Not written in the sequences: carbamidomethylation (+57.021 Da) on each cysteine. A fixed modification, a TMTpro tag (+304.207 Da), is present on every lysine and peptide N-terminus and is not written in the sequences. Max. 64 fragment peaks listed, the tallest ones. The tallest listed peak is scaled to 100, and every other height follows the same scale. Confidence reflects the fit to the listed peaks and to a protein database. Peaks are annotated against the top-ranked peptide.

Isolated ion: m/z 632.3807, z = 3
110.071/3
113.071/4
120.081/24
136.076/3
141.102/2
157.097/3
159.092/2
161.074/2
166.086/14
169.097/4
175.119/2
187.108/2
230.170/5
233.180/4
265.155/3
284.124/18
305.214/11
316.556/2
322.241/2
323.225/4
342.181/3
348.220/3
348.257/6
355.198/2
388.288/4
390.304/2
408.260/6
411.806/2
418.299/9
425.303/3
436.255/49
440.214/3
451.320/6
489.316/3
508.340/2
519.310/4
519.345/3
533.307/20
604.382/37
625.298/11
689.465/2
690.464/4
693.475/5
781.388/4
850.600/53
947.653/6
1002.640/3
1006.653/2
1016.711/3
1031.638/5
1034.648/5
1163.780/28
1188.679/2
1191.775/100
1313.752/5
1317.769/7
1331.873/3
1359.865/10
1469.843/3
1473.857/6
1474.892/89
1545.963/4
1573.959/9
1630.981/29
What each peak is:
166.09 → y1 +F
265.16 → y2 +V
418.30 → b1 +L
850.60 → b2 +K
947.65 → b3 +P
1191.78 → b5 +PF
1359.87 → b7 +PA
1474.89 → b8 +D
1573.96 → b9 +V
1630.98 → b10 +G
390.30 → a1
1163.78 → a5
1331.87 → a7
1545.96 → a9
141.10 → internal PA-CO
157.10 → internal VG
169.10 → internal PA
284.12 → internal PAD
342.18 → internal PPF
440.21 → internal PADVG
625.30 → internal PPFPAD
120.08 → F immonium
305.21 → cleaved tag
Putative peptide: LKPPFPADVGVF (0.99)
Mods: only the fixed ones; Monoisotopic mass: 1894.1214 Da; Backbone bonds with an ion: 9 of 11; Species: Rattus norvegicus; Neutral mass: 1894.120 Da; Specificity: one end was not made by the enzyme; Order not fixed by the main ion series: P4-F5, P6-A7

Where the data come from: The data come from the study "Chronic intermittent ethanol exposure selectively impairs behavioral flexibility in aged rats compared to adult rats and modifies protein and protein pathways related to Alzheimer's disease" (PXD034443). Sample from Rattus norvegicus. Experimental condition: material: hippocampus; time: aged (70 weeks old at start); tmt mix: ethanol gavage and water gavage rats; fraction: 5. The peptides result from digestion with trypsin. Tandem mass spectra were obtained on Q Exactive HF.